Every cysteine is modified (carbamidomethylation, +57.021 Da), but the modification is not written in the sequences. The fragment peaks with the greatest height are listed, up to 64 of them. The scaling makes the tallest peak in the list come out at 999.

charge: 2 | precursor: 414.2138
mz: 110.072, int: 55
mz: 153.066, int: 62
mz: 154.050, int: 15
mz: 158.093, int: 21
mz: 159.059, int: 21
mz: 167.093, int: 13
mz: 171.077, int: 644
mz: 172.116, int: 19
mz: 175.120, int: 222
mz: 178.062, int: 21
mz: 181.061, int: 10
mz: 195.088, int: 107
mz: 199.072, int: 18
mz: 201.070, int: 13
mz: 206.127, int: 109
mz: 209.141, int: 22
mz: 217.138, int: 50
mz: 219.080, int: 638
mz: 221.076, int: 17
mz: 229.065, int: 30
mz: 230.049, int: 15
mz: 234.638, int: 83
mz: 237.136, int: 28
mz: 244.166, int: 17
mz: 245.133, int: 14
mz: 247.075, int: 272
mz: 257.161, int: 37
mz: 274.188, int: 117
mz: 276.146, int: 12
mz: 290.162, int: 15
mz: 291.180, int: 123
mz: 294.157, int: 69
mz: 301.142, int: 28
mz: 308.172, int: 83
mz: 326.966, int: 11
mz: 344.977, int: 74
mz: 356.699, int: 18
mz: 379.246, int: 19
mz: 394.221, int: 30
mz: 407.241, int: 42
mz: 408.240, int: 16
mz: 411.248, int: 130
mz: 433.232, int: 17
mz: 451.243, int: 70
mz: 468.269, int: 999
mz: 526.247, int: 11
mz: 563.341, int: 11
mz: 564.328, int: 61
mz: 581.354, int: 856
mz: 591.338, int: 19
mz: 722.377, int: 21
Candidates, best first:
1) DMLGHVR [0.99]
Modifications: none; Elemental formula: C34H58N12O10S; Monoisotopic mass: 826.4120 Da; Error: +1.3 ppm; Share of listed intensity explained: 77%; Bond coverage: 6 of 6; Source protein: tRNA (guanine(27)-N(2))-dimethyltransferase (TRMT1L, Q7Z2T5); Organism: Homo sapiens; Precursor neutral mass: 826.413 Da; Order not fixed by the main ion series: none
Labelled peaks: 175.12 y1; 274.19 y2; 411.25 y3; 468.27 y4; 234.64 y4²⁺; 581.35 y5; 291.18 y5²⁺; 356.70 y6²⁺; 247.08 b2; 158.09 y1-NH3; 257.16 y2-NH3; 394.22 y3-NH3; 451.24 y4-NH3; 564.33 y5-NH3; 229.07 b2-H2O; 219.08 a2; 167.09 int(GH-CO); 195.09 int(GH); 209.14 int(HV-CO); 217.14 int(ML-CO); 237.14 int(HV); 245.13 int(ML); 294.16 int(GHV); 308.17 int(LGH); 407.24 int(LGHV); 110.07 immonium H

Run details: Sample from Homo sapiens. Peptides were fragmented with HCD.